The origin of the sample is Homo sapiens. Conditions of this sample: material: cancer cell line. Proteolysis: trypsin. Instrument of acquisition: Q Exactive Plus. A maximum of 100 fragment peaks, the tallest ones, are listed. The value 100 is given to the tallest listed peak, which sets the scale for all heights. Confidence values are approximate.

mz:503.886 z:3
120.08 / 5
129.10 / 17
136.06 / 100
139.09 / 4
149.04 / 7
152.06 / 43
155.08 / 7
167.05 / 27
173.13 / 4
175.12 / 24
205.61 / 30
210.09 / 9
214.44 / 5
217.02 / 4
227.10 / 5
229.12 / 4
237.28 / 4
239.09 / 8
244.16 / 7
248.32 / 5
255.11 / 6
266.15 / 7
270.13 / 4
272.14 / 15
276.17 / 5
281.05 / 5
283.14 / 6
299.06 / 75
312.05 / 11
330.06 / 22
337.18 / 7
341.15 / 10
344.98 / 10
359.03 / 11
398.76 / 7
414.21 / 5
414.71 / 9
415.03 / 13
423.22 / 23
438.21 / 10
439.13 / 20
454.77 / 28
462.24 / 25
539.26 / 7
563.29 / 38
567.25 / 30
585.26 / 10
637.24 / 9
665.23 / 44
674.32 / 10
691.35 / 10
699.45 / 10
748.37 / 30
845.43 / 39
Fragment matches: 175.12: y1 +R | 276.17: y2 +T | 462.24: y3 +W | 563.29: y4 +T | 691.35: y5 +Q | 748.37: y6 +G | 845.43: y7 +P | 423.22: y7++ | 272.14: b2 +DR | 439.13: b3 +S(ph) | 665.23: b5 +PE | 674.32: y5-NH3 | 337.18: y5-H2O++ | 414.21: y7-H2O++ | 414.71: y7-NH3++ | 255.11: b2-NH3 | 341.15: b3-H3PO4 | 438.21: b4-H3PO4 | 567.25: b5-H3PO4 | 637.24: a5 | 155.08: int(PG) | 227.10: int(PE)
Sequences that fit: {"DRS(ph)PEPGQTWTR": "firm"}
Mods: phosphorylation on S3; Formula: C60H93N20O24P; Theoretical neutral mass: 1508.6409 Da; Matched intensity: 43%; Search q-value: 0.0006; Organism: Homo sapiens; Order taken from the database: D1-R2, P4-E5